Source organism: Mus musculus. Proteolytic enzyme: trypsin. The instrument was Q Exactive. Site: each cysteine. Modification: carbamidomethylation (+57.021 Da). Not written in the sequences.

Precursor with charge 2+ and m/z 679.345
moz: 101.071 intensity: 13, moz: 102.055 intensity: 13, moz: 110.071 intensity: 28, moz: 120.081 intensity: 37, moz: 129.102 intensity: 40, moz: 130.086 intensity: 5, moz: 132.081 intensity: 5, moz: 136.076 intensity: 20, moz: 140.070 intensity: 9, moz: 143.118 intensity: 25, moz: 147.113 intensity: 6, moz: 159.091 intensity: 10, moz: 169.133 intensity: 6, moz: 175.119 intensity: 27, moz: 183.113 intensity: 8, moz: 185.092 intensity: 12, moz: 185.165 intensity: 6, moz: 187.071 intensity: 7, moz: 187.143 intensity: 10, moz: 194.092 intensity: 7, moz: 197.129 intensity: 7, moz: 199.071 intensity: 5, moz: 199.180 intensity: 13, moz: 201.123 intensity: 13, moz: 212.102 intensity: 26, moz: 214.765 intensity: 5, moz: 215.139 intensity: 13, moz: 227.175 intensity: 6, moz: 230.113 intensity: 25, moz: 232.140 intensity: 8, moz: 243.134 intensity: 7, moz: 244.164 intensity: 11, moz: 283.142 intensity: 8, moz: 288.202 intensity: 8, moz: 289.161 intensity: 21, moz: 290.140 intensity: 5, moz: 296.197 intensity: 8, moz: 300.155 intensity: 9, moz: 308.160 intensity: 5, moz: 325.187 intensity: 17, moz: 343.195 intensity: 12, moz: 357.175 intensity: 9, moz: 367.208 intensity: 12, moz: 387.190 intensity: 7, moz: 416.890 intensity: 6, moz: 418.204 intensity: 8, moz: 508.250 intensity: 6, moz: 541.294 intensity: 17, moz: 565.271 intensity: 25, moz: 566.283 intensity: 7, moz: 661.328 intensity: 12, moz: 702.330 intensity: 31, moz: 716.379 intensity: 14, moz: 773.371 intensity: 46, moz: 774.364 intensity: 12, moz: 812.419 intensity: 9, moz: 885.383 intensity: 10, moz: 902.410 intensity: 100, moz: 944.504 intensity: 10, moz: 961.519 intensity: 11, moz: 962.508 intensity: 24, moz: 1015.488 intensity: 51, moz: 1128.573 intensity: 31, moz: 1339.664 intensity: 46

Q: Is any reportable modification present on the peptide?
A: No reportable modification.

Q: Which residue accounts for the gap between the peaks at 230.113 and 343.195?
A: The residue matching the gap of 113.082 is leucine or isoleucine (L/I), residue mass 113.084.

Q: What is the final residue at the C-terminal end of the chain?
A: Arginine, i.e. R.

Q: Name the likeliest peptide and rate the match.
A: QTLIEAHFENR (0.99)

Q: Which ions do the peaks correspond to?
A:
175.119	y1
289.161	y2
418.204	y3
565.271	y4
702.330	y5
773.371	y6
387.190	y6++
902.410	y7
1015.488	y8
508.250	y8++
1128.573	y9
230.113	b2
343.195	b3
885.383	y7-NH3
212.102	b2-H2O
325.187	b3-H2O
101.071	a1
187.143	internal TL-CO
197.129	internal TL-H2O
199.180	internal LI-CO
215.139	internal TL
227.175	internal LI
243.134	internal IE
102.055	imm E
110.071	imm H
120.081	imm F

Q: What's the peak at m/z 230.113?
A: m/z 230.113 corresponds to b2, i.e. the first 2 residues (QT), charge 1+.

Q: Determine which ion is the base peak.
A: You are looking at y7 at m/z 902.410, which corresponds to the last 7 residues (EAHFENR), charge 1+.